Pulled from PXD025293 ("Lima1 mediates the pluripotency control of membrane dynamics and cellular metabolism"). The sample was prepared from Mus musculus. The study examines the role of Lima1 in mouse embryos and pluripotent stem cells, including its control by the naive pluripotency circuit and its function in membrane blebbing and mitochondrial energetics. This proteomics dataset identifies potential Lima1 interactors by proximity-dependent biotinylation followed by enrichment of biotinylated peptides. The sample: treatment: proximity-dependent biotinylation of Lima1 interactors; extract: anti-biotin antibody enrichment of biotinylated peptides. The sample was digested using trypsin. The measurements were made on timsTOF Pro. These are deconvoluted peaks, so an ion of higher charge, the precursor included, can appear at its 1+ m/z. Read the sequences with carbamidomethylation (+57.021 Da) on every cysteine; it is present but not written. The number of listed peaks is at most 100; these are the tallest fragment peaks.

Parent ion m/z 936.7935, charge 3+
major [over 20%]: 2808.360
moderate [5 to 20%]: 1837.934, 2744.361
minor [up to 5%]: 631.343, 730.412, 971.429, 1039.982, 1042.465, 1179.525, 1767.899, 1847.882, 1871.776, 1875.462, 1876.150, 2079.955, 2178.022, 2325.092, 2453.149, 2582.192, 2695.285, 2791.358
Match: LLEQFVCAHTGIIFHAPYTGVCM[Oxidation]K
Match probability: 90%
Mods: oxidation on M23 | Calculated mass: 2807.3597 Da | Mass error: -0.4 ppm | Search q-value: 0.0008 | Protein: Small ribosomal subunit protein mS40 (Mrps18b, Q99N84) | Residues: 120-143 | Taxon: Mus musculus | Observed mass: 2807.359 Da | Stretches of unproven order: C7-A8, H9-F14, P17-K24
Interpreted peaks: 631.34 is b5, 730.41 is b6, 971.43 is y8, 1039.98 is y18^2, 1042.47 is y9, 1179.53 is y10, 1837.93 is b16, 1847.88 is y16, 2178.02 is y19, 2325.09 is y20, 2453.15 is y21, 2582.19 is y22, 2695.29 is y23, 2808.36 is prec